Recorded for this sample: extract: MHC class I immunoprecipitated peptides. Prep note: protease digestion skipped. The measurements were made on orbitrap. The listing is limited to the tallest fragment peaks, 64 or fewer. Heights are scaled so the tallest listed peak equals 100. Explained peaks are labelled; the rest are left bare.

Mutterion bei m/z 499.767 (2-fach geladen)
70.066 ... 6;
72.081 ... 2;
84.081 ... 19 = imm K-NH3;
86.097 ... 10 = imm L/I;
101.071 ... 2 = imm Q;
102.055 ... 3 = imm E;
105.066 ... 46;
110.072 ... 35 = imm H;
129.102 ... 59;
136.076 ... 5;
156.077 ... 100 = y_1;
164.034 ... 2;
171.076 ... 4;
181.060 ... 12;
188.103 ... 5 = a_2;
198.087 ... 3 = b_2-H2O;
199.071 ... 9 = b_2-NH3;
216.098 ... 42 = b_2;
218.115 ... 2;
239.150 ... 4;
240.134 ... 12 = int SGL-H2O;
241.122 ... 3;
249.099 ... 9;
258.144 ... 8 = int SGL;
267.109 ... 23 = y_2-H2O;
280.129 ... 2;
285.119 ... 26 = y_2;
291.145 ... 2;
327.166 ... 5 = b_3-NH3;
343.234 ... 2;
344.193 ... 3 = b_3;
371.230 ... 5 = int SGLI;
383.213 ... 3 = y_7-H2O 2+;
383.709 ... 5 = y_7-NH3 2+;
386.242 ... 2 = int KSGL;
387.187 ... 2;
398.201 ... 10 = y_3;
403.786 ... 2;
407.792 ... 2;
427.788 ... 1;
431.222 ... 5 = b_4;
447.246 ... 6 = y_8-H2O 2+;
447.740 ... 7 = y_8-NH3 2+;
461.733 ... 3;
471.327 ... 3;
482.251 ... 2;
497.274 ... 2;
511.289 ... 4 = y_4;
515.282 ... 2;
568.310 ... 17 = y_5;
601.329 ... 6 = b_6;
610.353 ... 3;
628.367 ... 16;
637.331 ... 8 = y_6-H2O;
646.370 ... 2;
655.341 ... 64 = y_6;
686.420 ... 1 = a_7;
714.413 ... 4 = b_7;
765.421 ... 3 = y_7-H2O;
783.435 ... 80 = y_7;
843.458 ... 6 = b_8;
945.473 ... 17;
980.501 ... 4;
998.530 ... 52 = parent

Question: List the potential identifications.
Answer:
#1 SQKSGLIEH | firm